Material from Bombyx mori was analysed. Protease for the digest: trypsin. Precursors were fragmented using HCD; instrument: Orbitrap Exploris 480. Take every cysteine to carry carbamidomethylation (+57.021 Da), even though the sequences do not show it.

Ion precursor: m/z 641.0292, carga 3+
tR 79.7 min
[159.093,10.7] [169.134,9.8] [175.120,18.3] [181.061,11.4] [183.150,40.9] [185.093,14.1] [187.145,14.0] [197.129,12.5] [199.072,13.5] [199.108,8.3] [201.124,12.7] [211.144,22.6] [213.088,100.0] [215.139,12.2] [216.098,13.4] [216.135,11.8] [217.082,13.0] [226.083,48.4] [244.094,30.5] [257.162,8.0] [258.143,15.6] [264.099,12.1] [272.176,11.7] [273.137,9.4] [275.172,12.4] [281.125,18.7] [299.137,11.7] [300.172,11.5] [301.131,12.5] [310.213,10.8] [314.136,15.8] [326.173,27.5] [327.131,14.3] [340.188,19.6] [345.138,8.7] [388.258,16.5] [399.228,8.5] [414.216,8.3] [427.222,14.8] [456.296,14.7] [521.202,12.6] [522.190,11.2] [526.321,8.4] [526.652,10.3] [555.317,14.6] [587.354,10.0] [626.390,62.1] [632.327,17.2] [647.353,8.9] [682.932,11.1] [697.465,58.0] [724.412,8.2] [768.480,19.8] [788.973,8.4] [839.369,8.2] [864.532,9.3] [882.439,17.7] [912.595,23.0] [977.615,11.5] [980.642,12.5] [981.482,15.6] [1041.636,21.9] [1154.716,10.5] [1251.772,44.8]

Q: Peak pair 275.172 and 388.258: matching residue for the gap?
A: Between the peaks lies a gap of 113.086, matching leucine or isoleucine (L/I), for which the residue mass is 113.084.

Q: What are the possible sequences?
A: ENTPDIPIESKPVILQK
Reliability: high, 99%
Competing matches: n/a

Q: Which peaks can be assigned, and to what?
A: 626.390: y11²⁺, 697.465: y6, 226.083: b2-H2O, 1251.772: y11, 244.094: b2, 326.173: internal PDI, 912.595: y8, 1041.636: y9, 340.188: internal PIE, 388.258: y3, 314.136: internal TPD, 258.143: y2-NH3, 427.222: internal TPDI, 555.317: internal PIESK, 327.131: b3-H2O, 216.098: a2, 275.172: y2, 682.932: y12²⁺, 310.213: internal PVI, 1154.716: y10, 526.652: y14³⁺+i, 345.138: b3, 526.321: y14³⁺, 788.973: y14²⁺, 257.162: y2-H2O